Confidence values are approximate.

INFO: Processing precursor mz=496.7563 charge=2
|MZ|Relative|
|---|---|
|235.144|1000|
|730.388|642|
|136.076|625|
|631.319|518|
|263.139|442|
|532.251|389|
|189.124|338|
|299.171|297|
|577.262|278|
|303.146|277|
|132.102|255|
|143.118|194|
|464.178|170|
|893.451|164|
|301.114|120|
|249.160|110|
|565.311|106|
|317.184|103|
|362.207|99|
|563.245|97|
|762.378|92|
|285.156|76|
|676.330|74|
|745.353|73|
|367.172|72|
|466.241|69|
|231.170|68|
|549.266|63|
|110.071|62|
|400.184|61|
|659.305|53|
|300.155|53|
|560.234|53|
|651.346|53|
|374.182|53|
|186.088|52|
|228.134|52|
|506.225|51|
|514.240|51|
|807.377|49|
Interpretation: IYDNAVQGL
Estimated confidence: 99%
Modified residues: none
Molecular formula: C44H69N11O15
Monoisotopic mass: 991.4975 Da
Precursor mass error: +0.6 ppm
Source protein: Leucine-rich repeat-containing protein 59 (LRRC59, Q96AG4)
Precursor neutral mass: 991.498 Da
Order taken from the database: I1-N4
Annotation:
132.10  y1
136.08  Imm-Y
189.12  y2
249.16  a2
285.16  int NAV
299.17  y3-H2O
300.16  y3-NH3
301.11  int DNA
317.18  y3
400.18  int DNAV
464.18  int YDNA
506.23  b4
549.27  a5
560.23  b5-NH3
577.26  b5
659.31  b6-NH3
676.33  b6
Another precursor seems to contribute: VYVVGTAHF, charge 2, m/z 496.77; its peaks: b2 263.14, y2 303.15, b3 362.21, y3 374.18, y5 532.25, y6 631.32, y7 730.39, y8 893.45

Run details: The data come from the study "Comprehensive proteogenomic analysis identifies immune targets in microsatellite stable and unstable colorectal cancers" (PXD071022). Source species: Homo sapiens. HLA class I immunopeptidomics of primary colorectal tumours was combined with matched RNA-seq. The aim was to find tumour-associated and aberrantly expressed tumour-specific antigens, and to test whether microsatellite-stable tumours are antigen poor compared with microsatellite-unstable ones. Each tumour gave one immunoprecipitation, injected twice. Sample conditions: material: primary tumor tissue (sigmoid colon); clinical group: colon adenocarcinoma; extract: HLA class I peptides (W6/32 immunoprecipitation). Take into account that no protease digestion was applied to these peptides. Data acquired on Orbitrap Ascend.